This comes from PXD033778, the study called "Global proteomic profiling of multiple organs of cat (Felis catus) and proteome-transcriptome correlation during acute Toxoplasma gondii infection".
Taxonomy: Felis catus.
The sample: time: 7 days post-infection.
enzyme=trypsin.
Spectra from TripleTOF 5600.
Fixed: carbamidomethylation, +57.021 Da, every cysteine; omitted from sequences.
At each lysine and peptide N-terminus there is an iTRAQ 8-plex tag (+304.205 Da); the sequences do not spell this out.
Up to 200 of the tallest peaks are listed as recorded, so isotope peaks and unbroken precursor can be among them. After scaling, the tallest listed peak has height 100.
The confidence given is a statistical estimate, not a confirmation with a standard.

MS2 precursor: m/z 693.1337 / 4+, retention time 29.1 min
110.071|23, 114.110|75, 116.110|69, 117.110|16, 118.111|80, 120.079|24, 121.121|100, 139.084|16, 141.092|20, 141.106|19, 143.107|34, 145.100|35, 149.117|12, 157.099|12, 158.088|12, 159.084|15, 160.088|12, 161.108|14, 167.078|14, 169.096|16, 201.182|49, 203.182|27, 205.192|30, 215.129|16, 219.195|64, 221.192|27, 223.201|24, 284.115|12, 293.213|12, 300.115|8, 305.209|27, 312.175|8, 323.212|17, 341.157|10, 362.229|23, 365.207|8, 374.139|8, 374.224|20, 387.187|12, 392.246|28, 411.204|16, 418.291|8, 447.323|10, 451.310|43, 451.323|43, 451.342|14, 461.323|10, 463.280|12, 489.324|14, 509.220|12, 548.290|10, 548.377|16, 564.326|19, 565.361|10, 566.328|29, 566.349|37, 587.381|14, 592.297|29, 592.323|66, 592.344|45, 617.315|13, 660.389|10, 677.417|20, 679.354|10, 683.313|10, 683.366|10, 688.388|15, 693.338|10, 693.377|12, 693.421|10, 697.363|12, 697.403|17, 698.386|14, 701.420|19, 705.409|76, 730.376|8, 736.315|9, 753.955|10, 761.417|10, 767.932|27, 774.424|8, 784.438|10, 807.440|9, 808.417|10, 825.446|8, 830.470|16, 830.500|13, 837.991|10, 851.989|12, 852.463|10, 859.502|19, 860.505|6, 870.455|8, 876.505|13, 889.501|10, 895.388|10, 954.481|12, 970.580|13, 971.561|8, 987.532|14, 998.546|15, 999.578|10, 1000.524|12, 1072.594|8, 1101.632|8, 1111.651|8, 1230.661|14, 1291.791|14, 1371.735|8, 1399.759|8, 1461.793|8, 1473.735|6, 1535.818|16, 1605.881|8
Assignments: 451.323 (y1) | 566.349 (y2) | 825.446 (y4) | 954.481 (y5) | 392.246 (b1) | 463.280 (b2) | 592.323 (b3) | 705.409 (b4) | 859.502 (b6) | 1291.791 (b7) | 767.932 (b9^2+) | 851.989 (b11^2+) | 807.440 (y4-H2O) | 808.417 (y4-NH3) | 784.438 (b5-H2O) | 564.326 (a3) | 677.417 (a4) | 587.381 (PGK internal) | 830.470 (PGKNE internal) | 114.110 (tag reporter) | 116.110 (tag reporter) | 117.110 (tag reporter) | 118.111 (tag reporter) | 121.121 (tag reporter) | 860.505 (b6 iso1)
Top hit: SAELPGKNEPAIEQMDK [near certain, 99%]
Modified residues: only the fixed ones; Elemental formula: C99[13C]21H201N30[15N]3O38S; Calculated monoisotopic mass: 2768.5147 Da; Explained intensity: 36%; Bonds covered: 12 of 16; Protein: protein-tyrosine-phosphatase (PTPN12, A0ABI7YBH7); Location: 412-428; Taxon: Felis catus